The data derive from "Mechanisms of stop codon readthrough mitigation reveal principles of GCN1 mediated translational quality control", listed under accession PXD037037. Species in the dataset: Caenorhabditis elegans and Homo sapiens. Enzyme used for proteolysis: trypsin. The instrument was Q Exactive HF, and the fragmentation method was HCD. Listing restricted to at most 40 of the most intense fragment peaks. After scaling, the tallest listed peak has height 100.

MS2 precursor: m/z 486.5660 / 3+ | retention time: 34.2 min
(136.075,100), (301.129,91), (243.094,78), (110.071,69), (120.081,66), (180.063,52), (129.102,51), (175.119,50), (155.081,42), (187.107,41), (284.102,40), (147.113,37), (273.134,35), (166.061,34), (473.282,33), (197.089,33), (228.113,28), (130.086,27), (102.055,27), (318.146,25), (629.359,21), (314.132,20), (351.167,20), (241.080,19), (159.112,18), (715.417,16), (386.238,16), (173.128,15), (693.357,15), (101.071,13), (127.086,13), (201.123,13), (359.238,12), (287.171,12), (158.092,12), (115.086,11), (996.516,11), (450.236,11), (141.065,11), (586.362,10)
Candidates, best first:
- YHPGYFGK(+58.01)VGM(+15.99)K - 40%
- something else - 60%
Observed mass: 1456.676 Da
Peak annotations: 110.071 is immonium H, 120.081 is immonium F, 129.102 is y1-H2O, 130.086 is y1-NH3, 136.075 is immonium Y, 147.113 is y1, 273.134 is a2, 287.171 is y3-CH4SO, 301.129 is b2, 318.146 is internal PGY, 351.167 is y3, 386.238 is y4-CH4SO, 450.236 is y4, 629.359 is y6-CH4SO, 693.357 is y6, 996.516 is y9-CH4SO